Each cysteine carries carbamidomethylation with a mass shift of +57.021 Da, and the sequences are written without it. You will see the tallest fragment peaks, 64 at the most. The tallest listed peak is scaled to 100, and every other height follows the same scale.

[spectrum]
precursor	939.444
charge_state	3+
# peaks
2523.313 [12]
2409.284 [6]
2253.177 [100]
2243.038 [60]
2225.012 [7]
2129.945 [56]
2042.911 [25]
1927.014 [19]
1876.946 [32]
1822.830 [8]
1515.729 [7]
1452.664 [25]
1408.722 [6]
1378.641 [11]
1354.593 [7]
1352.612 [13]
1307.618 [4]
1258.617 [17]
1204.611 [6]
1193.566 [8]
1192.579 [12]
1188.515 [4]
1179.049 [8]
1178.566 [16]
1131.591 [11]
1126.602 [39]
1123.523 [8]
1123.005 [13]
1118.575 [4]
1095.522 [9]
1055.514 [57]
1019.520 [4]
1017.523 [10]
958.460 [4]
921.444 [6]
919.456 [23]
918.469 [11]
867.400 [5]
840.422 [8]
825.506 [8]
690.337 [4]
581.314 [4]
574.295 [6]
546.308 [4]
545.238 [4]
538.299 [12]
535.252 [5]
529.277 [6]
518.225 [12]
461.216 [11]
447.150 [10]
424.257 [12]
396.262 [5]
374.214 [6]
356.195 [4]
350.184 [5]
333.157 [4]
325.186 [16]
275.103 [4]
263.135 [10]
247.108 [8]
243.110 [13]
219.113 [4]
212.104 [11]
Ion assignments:
538.30  y4
958.46  y8
1055.51  y9
1192.58  y10
1307.62  y11
1378.64  y12
1822.83  y16
2042.91  y18
2129.95  y19
2243.04  y20
1178.57  y21++
219.11  b2
333.16  b3
461.22  b4
574.30  b5
2225.01  y20-H2O
1193.57  b11-NH3
546.31  a5
356.20  int NQI
518.23  int PGFTD
Interpretation: FANQILSYGSELDADHPGFTDTVYR
Reliability: near certain, 99%
Modifications: none | Chemical formula: C126H182N32O42 | Order not shown by the fragments: F1-A2, Y8-G9, S10-D13, G18-D21, T22-R25

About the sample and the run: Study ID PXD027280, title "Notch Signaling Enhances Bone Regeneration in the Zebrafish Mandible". The biological source of the sample is Danio rerio. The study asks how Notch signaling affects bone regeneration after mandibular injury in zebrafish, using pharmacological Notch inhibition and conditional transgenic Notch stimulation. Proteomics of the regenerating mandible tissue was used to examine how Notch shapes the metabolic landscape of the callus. Recorded for this sample: material: regenerating mandible tissue. Proteins were cut into peptides with trypsin. The measurements were made on Q Exactive HF. The software merged each recognised isotope cluster into one peak at charge 1.